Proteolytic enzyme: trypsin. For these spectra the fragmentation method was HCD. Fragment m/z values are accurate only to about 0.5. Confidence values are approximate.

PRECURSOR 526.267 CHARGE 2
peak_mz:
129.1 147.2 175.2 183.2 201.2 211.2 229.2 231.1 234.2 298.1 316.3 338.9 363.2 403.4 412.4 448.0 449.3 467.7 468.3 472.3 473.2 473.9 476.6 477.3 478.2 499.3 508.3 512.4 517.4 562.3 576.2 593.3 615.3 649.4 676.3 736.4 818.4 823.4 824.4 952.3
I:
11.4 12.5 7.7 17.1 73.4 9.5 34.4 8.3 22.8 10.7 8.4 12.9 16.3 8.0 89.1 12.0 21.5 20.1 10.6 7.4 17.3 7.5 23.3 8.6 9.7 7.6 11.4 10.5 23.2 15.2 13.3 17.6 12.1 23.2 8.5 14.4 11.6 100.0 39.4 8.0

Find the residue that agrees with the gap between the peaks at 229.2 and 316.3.
A gap of 87.1 fits serine (S), residue mass 87.0.

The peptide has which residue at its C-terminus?
Residue: lysine (K).

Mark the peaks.
129.1 y1-H2O, 147.2 y1, 201.2 a2, 211.2 b2-H2O, 229.2 b2, 234.2 y2, 298.1 b3-H2O, 316.3 b3, 403.4 y8-H2O²⁺ or b4, 412.4 y8²⁺, 449.3 y4, 472.3 b5-H2O, 517.4 p-H2O²⁺, 562.3 y5, 649.4 y6, 736.4 y7, 818.4 b8, 823.4 y8, 824.4 y8 M+1

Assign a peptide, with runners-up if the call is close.
  EVSSSLSQSK [99%]

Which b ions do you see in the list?
b2, b3 and b8.

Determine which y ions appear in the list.
y1, y2, y4, y5, y6, y7 and y8.